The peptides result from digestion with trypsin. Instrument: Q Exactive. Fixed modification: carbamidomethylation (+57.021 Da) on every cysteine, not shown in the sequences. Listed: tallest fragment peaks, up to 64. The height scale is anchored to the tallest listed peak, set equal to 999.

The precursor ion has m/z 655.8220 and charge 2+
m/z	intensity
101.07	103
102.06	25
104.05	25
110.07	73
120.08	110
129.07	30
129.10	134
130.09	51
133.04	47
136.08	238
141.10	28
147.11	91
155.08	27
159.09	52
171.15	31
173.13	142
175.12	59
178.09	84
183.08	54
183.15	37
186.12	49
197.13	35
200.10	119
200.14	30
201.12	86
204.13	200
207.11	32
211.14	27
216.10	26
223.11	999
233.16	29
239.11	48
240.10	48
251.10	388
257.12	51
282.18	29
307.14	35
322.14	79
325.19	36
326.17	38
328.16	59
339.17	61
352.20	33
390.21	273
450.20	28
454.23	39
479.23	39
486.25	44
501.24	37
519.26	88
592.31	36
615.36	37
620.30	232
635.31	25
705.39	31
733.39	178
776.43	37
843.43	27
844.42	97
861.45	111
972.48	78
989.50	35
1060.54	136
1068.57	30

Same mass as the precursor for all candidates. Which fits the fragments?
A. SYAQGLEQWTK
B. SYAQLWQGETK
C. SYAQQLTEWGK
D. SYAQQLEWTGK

C; SYAQQLTEWGK.

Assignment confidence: confident, 99%
Annotated peaks: y(1) 147.11, y(2) 204.13, y(3) 390.21, y(4) 519.26, y(5) 620.30, y(6) 733.39, y(7) 861.45, y(8) 989.50, y(9) 1060.54, b(2) 251.10, b(3) 322.14, b(4) 450.20, y(1)-18 129.10, y(1)-17 130.09, y(2)-18 186.12, y(4)-18 501.24, y(7)-18 843.43, y(7)-17 844.42, y(8)-17 972.48, y(8)-18^2+ 486.25, a(2) 223.11, int AQ 200.10, int QQ 257.12, int AQQ 328.16, imm Q 101.07, imm E 102.06, imm Y 136.08, imm W 159.09